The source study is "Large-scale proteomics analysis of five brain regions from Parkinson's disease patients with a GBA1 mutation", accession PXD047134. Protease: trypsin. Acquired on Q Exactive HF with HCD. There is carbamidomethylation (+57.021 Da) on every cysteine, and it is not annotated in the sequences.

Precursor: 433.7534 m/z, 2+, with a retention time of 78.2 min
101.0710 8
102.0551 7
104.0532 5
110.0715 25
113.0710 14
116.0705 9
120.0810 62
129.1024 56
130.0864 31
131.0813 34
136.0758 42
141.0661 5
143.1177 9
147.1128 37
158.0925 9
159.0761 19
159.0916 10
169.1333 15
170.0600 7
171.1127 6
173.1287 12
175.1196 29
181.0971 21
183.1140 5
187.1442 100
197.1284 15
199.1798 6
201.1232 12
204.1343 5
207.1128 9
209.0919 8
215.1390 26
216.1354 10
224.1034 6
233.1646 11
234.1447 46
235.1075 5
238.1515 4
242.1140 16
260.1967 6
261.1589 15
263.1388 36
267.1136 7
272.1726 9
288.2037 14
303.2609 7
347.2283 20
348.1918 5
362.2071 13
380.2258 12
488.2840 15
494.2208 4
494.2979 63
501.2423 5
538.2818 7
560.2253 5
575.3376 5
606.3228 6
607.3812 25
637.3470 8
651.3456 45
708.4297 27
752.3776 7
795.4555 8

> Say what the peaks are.
494.2979 -> y4+, 120.0810 -> immonium F, 129.1024 -> y1-H2O+, 234.1447 -> y2+, 147.1128 -> y1+, 131.0813 -> a2+, 130.0864 -> y1-NH3+, 708.4297 -> y6+, 607.3812 -> y5+, 347.2283 -> y3+, 159.0761 -> b2+, 242.1140 -> b3-H2O+, 362.2071 -> int. TIF, 216.1354 -> y2-H2O+, 795.4555 -> y7+, 348.1918 -> int. FLS, 141.0661 -> b2-H2O+

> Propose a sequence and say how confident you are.
ASTIFLSK, probability 99%